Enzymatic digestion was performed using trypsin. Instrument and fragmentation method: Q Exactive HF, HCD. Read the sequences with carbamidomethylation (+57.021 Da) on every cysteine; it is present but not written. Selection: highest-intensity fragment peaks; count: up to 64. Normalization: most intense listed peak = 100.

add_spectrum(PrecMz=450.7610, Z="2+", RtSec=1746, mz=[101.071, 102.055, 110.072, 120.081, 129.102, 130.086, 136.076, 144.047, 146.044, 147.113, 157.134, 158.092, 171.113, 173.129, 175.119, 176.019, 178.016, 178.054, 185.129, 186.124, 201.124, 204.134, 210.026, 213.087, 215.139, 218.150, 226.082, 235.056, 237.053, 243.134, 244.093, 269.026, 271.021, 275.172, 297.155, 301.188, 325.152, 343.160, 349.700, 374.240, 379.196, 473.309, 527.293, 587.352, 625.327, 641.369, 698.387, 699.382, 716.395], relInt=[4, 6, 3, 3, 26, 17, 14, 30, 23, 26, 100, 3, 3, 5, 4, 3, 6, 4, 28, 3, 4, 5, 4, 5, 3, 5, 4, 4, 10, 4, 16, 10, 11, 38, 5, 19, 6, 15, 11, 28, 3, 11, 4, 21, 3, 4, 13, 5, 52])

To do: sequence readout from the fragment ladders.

The neutral mass of the precursor (m/z 450.7610, 2+) is 899.507 Da.

y series | from C-terminus | start H2O + H+ (19.018):
y1 147.113: +128.095 = K
y2 218.150: +71.037 = A
y3 275.172: +57.022 = G
y4 374.240: +99.068 = V
y5 473.309: +99.069 = V
y6 587.352: +114.043 = N
y7 716.395: +129.043 = E
Subtracting the last y ion from MH+: 184.12 = possibly A + L/I

So far the sequence reads <gap 184.12>ENVVGAK, with masses in place of the unread parts.

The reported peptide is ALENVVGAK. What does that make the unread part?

184.12 = AL (calculated 184.121)
Whole peptide: calculated 899.508 Da, measured 899.507.

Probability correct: 0.99
What each peak is: imm(E) at 102.055; y1-18 at 129.102; y1-17 at 130.086; y1 at 147.113; a2 at 157.134; b2 at 185.129; y2-17 at 201.124; int. LE-28 at 215.139; y2 at 218.150; int. EN-18 at 226.082; int. LE at 243.134; int. EN at 244.093; y3 at 275.172; int. ENV-18 at 325.152; int. ENV at 343.160; y7-18(2+) at 349.700; y4 at 374.240; y5 at 473.309; y6 at 587.352; y7-18 at 698.387; y7 at 716.395